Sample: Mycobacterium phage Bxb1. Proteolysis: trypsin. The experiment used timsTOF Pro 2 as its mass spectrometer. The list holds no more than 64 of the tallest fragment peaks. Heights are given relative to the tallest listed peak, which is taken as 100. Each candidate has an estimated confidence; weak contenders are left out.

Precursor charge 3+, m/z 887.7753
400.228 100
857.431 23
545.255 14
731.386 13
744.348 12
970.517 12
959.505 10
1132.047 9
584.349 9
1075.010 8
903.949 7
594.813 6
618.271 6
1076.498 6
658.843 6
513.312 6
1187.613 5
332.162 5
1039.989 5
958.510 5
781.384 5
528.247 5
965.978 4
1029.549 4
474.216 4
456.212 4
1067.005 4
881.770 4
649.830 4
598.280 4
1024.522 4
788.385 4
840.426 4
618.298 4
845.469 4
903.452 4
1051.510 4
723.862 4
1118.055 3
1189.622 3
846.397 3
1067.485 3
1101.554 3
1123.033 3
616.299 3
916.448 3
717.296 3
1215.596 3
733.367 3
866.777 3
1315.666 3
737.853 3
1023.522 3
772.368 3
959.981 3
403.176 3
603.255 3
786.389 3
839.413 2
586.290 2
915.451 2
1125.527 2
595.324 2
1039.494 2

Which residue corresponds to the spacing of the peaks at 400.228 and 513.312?
The gap comes to 113.084. The residue that fits is leucine or isoleucine (L/I), residue mass 113.084.

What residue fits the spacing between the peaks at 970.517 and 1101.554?
The gap equals 131.037 and corresponds to methionine (M), which has a residue mass of 131.040.

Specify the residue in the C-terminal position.
Arginine, symbol R.

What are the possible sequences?
#1 SVTDAAAQILMNMQGTANLM[Oxidation]AIPQR 99%

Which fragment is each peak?
332.162 is internal LM[Oxidation]A | 400.228 is y3 | 403.176 is b4 | 456.212 is b5-H2O | 474.216 is b5 | 513.312 is y4 | 545.255 is b6 | 584.349 is y5 | 598.280 is b7-H2O | 616.299 is b7 | 649.830 is y12-NH3++ | 723.862 is y13++ | 731.386 is y6 | 744.348 is b8 | 772.368 is y14-NH3++ | 839.413 is b9-H2O | 846.397 is y15++ | 857.431 is b9 | 881.770 is precursor-H2O+++ | 958.510 is y8 | 970.517 is b10 | 1023.522 is y18++ | 1029.549 is y9 | 1101.554 is b11 | 1187.613 is y11 | 1215.596 is b12 | 1315.666 is y12